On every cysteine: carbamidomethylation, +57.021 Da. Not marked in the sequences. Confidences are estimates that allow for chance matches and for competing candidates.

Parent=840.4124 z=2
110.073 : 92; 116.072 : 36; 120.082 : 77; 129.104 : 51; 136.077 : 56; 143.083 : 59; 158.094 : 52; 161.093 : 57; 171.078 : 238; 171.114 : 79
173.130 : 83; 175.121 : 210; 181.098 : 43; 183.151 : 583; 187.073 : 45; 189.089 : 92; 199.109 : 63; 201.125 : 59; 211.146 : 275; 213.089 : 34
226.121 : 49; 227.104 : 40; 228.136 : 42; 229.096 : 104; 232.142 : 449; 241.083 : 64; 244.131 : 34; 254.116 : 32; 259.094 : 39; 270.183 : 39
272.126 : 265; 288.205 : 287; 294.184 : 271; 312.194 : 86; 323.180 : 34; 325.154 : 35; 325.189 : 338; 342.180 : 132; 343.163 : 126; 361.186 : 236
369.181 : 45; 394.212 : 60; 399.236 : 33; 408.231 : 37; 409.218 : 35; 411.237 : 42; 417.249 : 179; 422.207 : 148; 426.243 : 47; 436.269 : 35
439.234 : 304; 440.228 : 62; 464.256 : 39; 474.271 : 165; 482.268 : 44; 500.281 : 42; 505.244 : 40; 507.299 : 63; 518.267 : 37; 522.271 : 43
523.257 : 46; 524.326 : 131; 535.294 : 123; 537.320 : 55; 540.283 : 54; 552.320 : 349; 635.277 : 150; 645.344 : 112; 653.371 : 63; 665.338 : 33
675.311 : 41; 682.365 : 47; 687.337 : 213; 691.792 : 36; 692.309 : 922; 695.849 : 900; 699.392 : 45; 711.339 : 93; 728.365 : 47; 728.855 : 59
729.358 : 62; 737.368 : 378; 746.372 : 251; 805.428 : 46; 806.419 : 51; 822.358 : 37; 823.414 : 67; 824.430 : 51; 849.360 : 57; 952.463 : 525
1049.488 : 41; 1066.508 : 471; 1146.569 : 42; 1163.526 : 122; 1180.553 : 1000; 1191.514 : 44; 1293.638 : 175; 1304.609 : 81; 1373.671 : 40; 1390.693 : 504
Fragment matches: y10 = 1180.55; y12(2+) = 695.85; PI-CO internal = 183.15; y12 = 1390.69; y9 = 1066.51; y2 = 232.14; y13-H2O(2+) = 737.37; PIN internal = 325.19; PI internal = 211.15; TPI-H2O internal = 294.18; b3-H2O = 272.13; y13(2+) = 746.37; b2-H2O = 171.08; y3 = 361.19; y12-NH3(2+) = 687.34; y1 = 175.12; y11 = 1293.64; y4 = 474.27; INN(deam) internal = 343.16; y10-NH3 = 1163.53; b7-H2O = 711.34; b2 = 189.09; TPI internal = 312.19; TP-CO internal = 171.11; imm(F) = 120.08; TP internal = 199.11; a2 = 161.09; y1-NH3 = 158.09; b8-H2O = 824.43; EG internal = 187.07; b4-H2O = 369.18; b5-H2O = 482.27; TP-H2O internal = 181.10; b5 = 500.28; IN internal = 228.14; y9-NH3 = 1049.49; y12-NH3 = 1373.67
Leading candidate: TSTPINN(deam)IFGCIEGR [confident, 99%]
Modifications: deamidation on N7
Chemical formula: C71H114N20O25S
Precursor mass error: +7.0 ppm
Intensity explained: 58%
Cleavages seen: 9 of 14
From protein: Transferrin receptor protein 2 (TFR2, Q9UP52)
Position in protein: 406-420
Species: Homo sapiens
Order taken from the database: T1-S2, N7-C11

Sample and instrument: The sample comes from Homo sapiens. Protease for the digest: trypsin. Ions fragmented via HCD.